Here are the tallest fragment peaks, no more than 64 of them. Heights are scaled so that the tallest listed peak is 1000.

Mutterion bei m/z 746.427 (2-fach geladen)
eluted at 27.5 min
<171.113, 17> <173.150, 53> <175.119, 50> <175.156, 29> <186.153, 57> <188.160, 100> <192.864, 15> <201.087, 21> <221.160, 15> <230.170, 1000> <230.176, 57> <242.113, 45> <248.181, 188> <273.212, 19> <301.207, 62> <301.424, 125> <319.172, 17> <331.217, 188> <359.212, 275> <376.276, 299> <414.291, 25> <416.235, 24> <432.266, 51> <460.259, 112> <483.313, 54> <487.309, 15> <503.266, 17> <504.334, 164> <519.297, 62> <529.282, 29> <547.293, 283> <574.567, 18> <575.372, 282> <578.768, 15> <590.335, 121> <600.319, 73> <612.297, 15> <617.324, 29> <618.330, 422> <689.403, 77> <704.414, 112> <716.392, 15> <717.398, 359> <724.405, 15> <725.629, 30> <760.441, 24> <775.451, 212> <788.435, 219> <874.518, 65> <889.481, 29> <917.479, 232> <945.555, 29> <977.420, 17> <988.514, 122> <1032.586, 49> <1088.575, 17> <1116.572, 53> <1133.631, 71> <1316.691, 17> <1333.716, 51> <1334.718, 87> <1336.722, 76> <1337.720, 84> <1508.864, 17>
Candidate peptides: {"[TMT6plex]-ETSAVAEAQK[TMT6plex]": "99%"}
Molecular formula: C58[13C]8H112N14[15N]2O22
Monoisotopic mass: 1490.8346 Da
Backbone bonds with an ion: 9 of 9
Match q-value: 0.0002
Taxon: Mus musculus
Measured neutral mass: 1490.839 Da
Residues whose order the peaks leave open: none
Matched peaks: internal AV (171.113), internal AE (201.087), whole tag (230.170), a1 (331.217), b1 (359.212), y1 (376.276), a2 (432.266), b2 (460.259), y2-NH3 (487.309), y2 (504.334), a3 (519.297), b3-H2O (529.282), b3 (547.293), y3 (575.372), a4 (590.335), b4-H2O (600.319), b4 (618.330), a5 (689.403), y4 (704.414), b5 (717.398), a6 (760.441), y5 (775.451), b6 (788.435), y6 (874.518), a7 (889.481), b7 (917.479), y7 (945.555), b8 (988.514), y8 (1032.586), a9 (1088.575), b9 (1116.572), y9 (1133.631)

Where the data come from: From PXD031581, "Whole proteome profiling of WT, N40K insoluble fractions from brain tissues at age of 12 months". The sample under study is from Mus musculus. Experimental condition: run type: fraction series; material: hippocampus; time: 12 months of age; extract: RIPA-insoluble fraction (8 M urea, 2% SDS); tmt mix: wild type and N40K transgenic; fraction: 25. enzyme=trypsin. Peptides were fragmented with HCD and the spectra were recorded on Q Exactive HF.